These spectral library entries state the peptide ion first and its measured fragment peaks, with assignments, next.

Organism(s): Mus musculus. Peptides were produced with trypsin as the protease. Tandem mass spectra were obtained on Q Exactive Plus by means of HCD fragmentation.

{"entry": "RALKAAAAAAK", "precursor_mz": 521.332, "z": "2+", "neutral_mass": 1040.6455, "peakList": [[74.061, 7], [84.045, 8], [84.082, 35, "immonium K-NH3"], [86.097, 100, "immonium L/I"], [97.432, 3], [101.072, 9], [101.108, 3, "immonium K"], [102.056, 5], [110.072, 14], [112.088, 4, "immonium R-NH3"], [113.072, 4], [115.087, 5], [120.081, 31], [129.103, 44, "y1-H2O"], [130.087, 9, "y1-NH3"], [136.076, 23], [141.103, 3], [143.082, 6], [143.119, 4], [147.113, 19, "y1"], [150.056, 3], [156.077, 5], [157.109, 3], [157.134, 5], [158.093, 3], [169.098, 7], [171.114, 4], [173.129, 4], [175.119, 18], [183.150, 4], [185.093, 3], [185.129, 9], [185.166, 4], [187.109, 5], [195.089, 3], [197.129, 3], [199.181, 10], [201.124, 3, "y2-NH3"], [210.026, 4], [211.145, 5], [214.118, 5, "int(AAA)"], [215.104, 4], [219.114, 3], [221.129, 13], [223.157, 5], [227.176, 6], [234.145, 6], [235.145, 8], [240.136, 5], [245.077, 5], [246.157, 5], [249.124, 4], [256.166, 18], [260.198, 4], [266.152, 3], [272.174, 3], [285.157, 8, "int(AAAA)"], [288.205, 3], [289.189, 3, "y3"], [294.144, 5], [297.157, 5], [299.064, 4], [301.061, 3], [327.204, 7], [353.220, 3], [356.195, 7], [365.182, 5], [378.694, 11], [390.208, 10], [408.736, 3], [418.231, 11], [427.224, 15], [431.265, 3, "y5"], [465.277, 3], [489.282, 7], [498.267, 5], [502.301, 6, "y6"], [505.265, 3], [512.820, 13, "p-NH3^2"], [536.255, 7], [569.307, 3], [570.826, 3], [573.340, 8, "y7"], [587.337, 4], [589.310, 3], [644.374, 13], [659.330, 3], [715.413, 17], [717.903, 3], [718.368, 3], [756.386, 4], [779.357, 3], [786.450, 22], [790.460, 3], [791.391, 4], [792.382, 6], [802.450, 6], [816.462, 5], [885.555, 3, "y10"], [899.538, 3]]}
Certainty: 0.99

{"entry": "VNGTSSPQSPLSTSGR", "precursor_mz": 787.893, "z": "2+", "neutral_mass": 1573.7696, "peakList": [[129.103, 51], [157.134, 28], [173.129, 7], [175.119, 19, "y1"], [185.129, 47], [186.124, 16, "a2"], [201.125, 8], [214.120, 17, "b2"], [226.119, 9], [226.157, 8], [244.166, 42], [270.183, 13], [283.142, 26], [298.215, 47], [313.152, 12, "int(SPQ)"], [315.204, 9], [319.174, 12, "y3"], [327.167, 11], [346.125, 8], [354.178, 9, "b4-H2O"], [369.250, 11], [385.584, 6], [420.222, 13, "y4"], [431.200, 20], [493.205, 8], [507.255, 8, "y5"], [515.275, 20, "y10^2"], [516.287, 8], [520.272, 8], [526.297, 39], [544.291, 19], [574.785, 9], [588.316, 12], [596.808, 11], [603.296, 11], [638.814, 29], [641.352, 10], [687.847, 9], [688.339, 9], [689.363, 21], [695.355, 21], [695.861, 22], [707.382, 19], [717.389, 45, "y7"], [769.461, 29], [770.441, 7], [778.429, 10], [778.905, 12], [804.425, 39, "y8"], [905.442, 21], [1020.464, 43], [1029.534, 100, "y10"], [1116.558, 35, "y11"], [1117.579, 11], [1203.609, 25, "y12"], [1205.593, 36], [1276.630, 24], [1277.638, 25], [1361.692, 12, "y14"]]}
Certainty: 0.99

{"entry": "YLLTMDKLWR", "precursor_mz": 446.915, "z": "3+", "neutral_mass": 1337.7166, "peakList": [[97.434, 5], [101.072, 3], [102.056, 3], [104.054, 5, "immonium M"], [119.050, 4], [120.081, 26], [129.103, 12], [130.087, 5], [136.065, 3], [136.076, 100, "immonium Y"], [142.123, 4], [143.118, 5], [147.113, 5], [149.024, 25], [152.107, 3], [155.082, 5], [157.098, 6], [157.134, 25], [158.093, 5, "y1-NH3"], [159.093, 3, "immonium W"], [167.034, 5], [167.056, 10], [168.056, 3], [171.113, 3], [175.119, 26, "y1"], [183.077, 4], [185.129, 29], [185.165, 7], [186.088, 4], [186.124, 6], [187.144, 12], [197.129, 4], [199.181, 13], [200.140, 4], [205.101, 8], [215.140, 7], [226.119, 3], [227.176, 5], [228.135, 6], [231.113, 3], [240.135, 4], [244.130, 3], [249.160, 41, "a2"], [258.169, 3], [260.198, 3], [263.103, 3], [277.156, 9, "b2"], [286.152, 4], [288.203, 6], [297.120, 14], [299.172, 5], [303.180, 7], [306.217, 13], [315.130, 6], [341.219, 3], [359.029, 15], [359.205, 4, "y5^2"], [360.030, 36], [361.027, 29], [361.198, 6, "y2"], [382.210, 8], [400.221, 3], [401.289, 3], [402.247, 34], [410.204, 9], [424.727, 12, "y6^2"], [428.216, 6], [430.090, 3], [431.088, 3], [437.256, 4], [437.754, 4], [466.243, 3, "y7-H2O^2"], [474.284, 8, "y3"], [475.250, 22, "y7^2"], [478.267, 3], [498.301, 3], [503.299, 4], [515.331, 74], [515.410, 3], [522.787, 5, "y8-H2O^2"], [523.289, 5, "y8-H2O^2 M+1"], [531.793, 15, "y8^2"], [541.302, 3], [580.319, 3], [588.340, 7, "y9^2"], [602.379, 12, "y4"], [611.425, 32], [614.400, 12], [636.386, 3], [652.370, 3], [680.376, 5], [685.439, 7], [708.367, 10], [709.357, 8], [710.495, 4], [717.408, 15, "y5"], [726.379, 5], [799.477, 4], [848.444, 17, "y6"], [949.493, 17, "y7"]]}
Certainty: 0.99

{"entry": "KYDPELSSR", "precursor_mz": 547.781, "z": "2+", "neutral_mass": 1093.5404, "peakList": [[76.482, 2], [76.485, 4], [81.756, 2], [84.045, 3, "immonium E-H2O"], [84.082, 82, "immonium K-NH3"], [84.087, 2], [86.097, 16, "immonium L/I"], [94.397, 2], [97.432, 4], [101.108, 10, "a1"], [110.072, 5], [115.087, 3], [116.071, 3], [127.087, 4], [129.103, 100], [130.087, 5], [136.076, 6, "immonium Y"], [147.113, 11], [155.082, 3], [159.077, 5], [175.120, 18, "y1"], [191.085, 7], [199.108, 7], [199.181, 3], [199.353, 2], [213.088, 2], [213.840, 2], [215.138, 3], [219.080, 10], [226.120, 2], [226.155, 15], [244.166, 37], [247.144, 8], [253.166, 2], [274.158, 4, "b2-H2O"], [275.140, 3, "b2-NH3"], [290.118, 4], [292.166, 5, "b2"], [344.684, 4, "y6^2"], [372.259, 3], [389.184, 4, "b3-H2O"], [390.167, 5, "b3-NH3"], [407.196, 17, "b3"], [407.244, 4], [412.267, 5], [415.214, 4], [431.237, 4], [454.771, 4], [462.269, 4, "y4"], [474.317, 3], [484.323, 3], [491.912, 2], [525.275, 2], [538.363, 7], [538.753, 4], [539.263, 9, "p-NH3^2"], [552.940, 3], [586.041, 2], [594.404, 2], [603.309, 3], [617.335, 5], [665.349, 3], [671.354, 3], [688.365, 83, "y6"], [700.361, 3], [721.471, 7], [732.365, 8], [738.495, 5], [739.511, 3], [747.180, 2], [803.394, 30, "y7"], [828.408, 6], [849.570, 36], [874.432, 6], [966.449, 19, "y8"]]}
Certainty: 0.99

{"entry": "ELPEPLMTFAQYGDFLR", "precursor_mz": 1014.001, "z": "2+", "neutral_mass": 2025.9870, "peakList": [[175.120, 16, "y1"], [183.150, 29, "int(LP-CO)"], [183.394, 7], [197.128, 9], [199.108, 48, "int(PE-CO)"], [211.145, 37, "int(LP)"], [215.139, 35, "a2"], [227.103, 100, "int(PE)"], [243.135, 18, "b2"], [264.765, 6], [273.681, 6], [322.178, 34, "b3-H2O"], [324.155, 17, "int(PEP)"], [340.186, 32, "b3"], [342.183, 15, "int(PLM)"], [435.271, 29, "y3"], [437.242, 15, "int(LPEP)"], [443.236, 9, "int(PLMT)"], [548.264, 8, "b5-H2O"], [555.831, 7], [568.285, 8, "int(PEPLM)"], [584.317, 7], [607.320, 13, "y5"], [770.379, 11, "y6"], [771.384, 12, "y13-NH3^2"], [779.892, 29, "y13^2"], [780.388, 32, "y13^2 M+1"], [892.943, 8, "y15^2"], [898.448, 14, "y7"], [969.490, 34, "y8"], [970.479, 11], [1116.547, 35, "y9"], [1217.599, 60, "y10"], [1348.633, 34, "y11"], [1369.643, 11], [1558.782, 75, "y13"], [1687.828, 12, "y14"], [1785.870, 18]]}
Certainty: 0.99